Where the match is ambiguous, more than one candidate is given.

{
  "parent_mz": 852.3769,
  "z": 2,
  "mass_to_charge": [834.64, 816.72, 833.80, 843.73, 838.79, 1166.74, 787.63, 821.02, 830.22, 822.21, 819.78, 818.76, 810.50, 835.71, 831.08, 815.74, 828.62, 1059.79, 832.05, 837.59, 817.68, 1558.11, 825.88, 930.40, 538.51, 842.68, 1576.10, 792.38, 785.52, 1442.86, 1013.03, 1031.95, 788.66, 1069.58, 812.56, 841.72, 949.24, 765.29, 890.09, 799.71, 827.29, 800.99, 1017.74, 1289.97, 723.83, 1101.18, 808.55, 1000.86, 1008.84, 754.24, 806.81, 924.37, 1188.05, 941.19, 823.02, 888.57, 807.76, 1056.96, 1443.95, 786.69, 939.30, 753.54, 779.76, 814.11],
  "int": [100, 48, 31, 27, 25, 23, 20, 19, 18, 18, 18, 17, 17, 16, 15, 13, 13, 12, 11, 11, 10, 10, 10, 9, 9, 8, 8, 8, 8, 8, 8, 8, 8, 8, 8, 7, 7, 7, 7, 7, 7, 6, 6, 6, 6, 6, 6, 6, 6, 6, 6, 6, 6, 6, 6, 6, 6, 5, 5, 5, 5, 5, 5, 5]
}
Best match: KGQTTEENYDFEDK
Assignment confidence: firm
Calculated monoisotopic mass: 1702.7322 Da
Share of listed intensity explained: 22%
Cleavages seen: 6 of 13
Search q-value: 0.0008
Neutral mass: 1702.739 Da
Annotated peaks: 538.51: y4, 816.72: y6 +YD, 1059.79: y8 +EN, 1289.97: y10 +TE, 1576.10: y13 +GQT, 888.57: b8, 1166.74: b10 +YD, 1442.86: b12 +FE, 799.71: y6-NH3, 843.73: prec-H2O 2+, 817.68: y6 isotope, 1443.95: b12 isotope

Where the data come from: The sample was sourced from Selaginella moellendorffii. Conditions of this sample: run type: fraction series; material: green tissue; extract: native protein extract, size exclusion chromatography; fraction: SEC fraction 20. Digestion enzyme: trypsin. Spectrometer: Orbitrap Fusion Lumos. Fragment tolerance: 0.5 m/z.